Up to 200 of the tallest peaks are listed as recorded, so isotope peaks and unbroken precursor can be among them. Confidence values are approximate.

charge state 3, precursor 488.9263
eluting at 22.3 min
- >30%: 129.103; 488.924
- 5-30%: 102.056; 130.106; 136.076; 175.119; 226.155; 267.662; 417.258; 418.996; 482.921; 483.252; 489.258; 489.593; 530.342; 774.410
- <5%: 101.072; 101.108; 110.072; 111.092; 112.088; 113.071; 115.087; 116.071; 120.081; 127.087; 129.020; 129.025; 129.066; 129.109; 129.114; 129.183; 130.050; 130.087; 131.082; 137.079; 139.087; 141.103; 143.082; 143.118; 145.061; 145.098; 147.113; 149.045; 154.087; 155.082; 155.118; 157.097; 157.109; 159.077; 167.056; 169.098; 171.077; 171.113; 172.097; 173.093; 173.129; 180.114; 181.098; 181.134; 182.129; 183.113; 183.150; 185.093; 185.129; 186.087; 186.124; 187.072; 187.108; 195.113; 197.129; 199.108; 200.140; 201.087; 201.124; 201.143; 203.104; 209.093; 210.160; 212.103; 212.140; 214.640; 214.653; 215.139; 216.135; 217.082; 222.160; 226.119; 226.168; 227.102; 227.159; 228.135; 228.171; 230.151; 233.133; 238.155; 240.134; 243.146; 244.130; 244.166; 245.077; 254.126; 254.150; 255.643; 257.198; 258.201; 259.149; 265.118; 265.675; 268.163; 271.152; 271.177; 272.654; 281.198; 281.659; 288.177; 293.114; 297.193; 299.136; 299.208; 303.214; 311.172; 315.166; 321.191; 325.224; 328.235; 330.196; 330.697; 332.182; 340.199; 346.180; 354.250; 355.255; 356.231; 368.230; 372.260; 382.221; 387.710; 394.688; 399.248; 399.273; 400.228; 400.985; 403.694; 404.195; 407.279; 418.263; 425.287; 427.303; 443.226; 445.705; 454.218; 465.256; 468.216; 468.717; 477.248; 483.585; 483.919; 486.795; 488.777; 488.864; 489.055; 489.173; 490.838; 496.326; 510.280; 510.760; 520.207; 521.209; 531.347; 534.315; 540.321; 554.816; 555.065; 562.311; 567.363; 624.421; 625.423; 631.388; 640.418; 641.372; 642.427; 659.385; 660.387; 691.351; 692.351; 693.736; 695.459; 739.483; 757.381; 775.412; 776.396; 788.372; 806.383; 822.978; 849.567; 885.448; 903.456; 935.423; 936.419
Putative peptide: RNKYEDEINKR (prob. 99%)
Calculated mass: 1463.7481 Da
Error: +6.1 ppm
Intensity explained: 38%
Bonds covered: 9 of 10
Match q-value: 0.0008
Measured neutral mass: 1463.757 Da
Order taken from the database: R1-N2
What each peak is: 101.108 (Imm-K), 102.056 (Imm-E), 112.088 (Imm-R-17), 129.114 (a1), 136.076 (Imm-Y), 137.079 (Imm-Y 13C), 157.109 (y1-18), 175.119 (y1), 254.126 (b2-17), 265.675 (y4^2+), 271.152 (b2), 272.654 (b4-18^2+), 281.659 (b4^2+), 303.214 (y2), 321.191 (y5-18^2+), 330.196 (y5^2+), 330.697 (y5^2+ 13C), 346.180 (b5^2+), 356.231 (internal INK), 382.221 (b3-17), 387.710 (y6^2+), 394.688 (b6-18^2+), 399.248 (b3), 400.228 (y3-17), 403.694 (b6^2+), 404.195 (b6^2+ 13C), 417.258 (y3), 418.263 (y3 13C), 443.226 (y7-18^2+), 468.216 (b7^2+), 468.717 (b7^2+ 13C), 482.921 (prec-18^3+), 483.252 (prec-17^3+), 483.585 (prec-17^3+ 13C), 483.919 (prec-17^3+ 13C2), 488.924 (prec^3+), 489.258 (prec^3+ 13C), 489.593 (prec^3+ 13C2), 530.342 (y4), 531.347 (y4 13C), 534.315 (a4), 562.311 (b4), 641.372 (y5-18), 659.385 (y5), 660.387 (y5 13C), 691.351 (b5), 692.351 (b5 13C), 757.381 (y6-17), 774.410 (y6), 775.412 (y6 13C), 788.372 (b6-18), 806.383 (b6), 885.448 (y7-18), 903.456 (y7), 935.423 (b7), 936.419 (b7 13C)

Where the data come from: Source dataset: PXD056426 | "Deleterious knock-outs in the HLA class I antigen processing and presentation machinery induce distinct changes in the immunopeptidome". This sample is of Homo sapiens origin. Conditions of this sample: strain: HAP1; material: cultured cells; extract: HLA class I immunopeptides (W6/32 immunoprecipitation). No digest: the peptides were measured without adding a protease. Peptides were fragmented with HCD and the spectra were recorded on Q Exactive HF.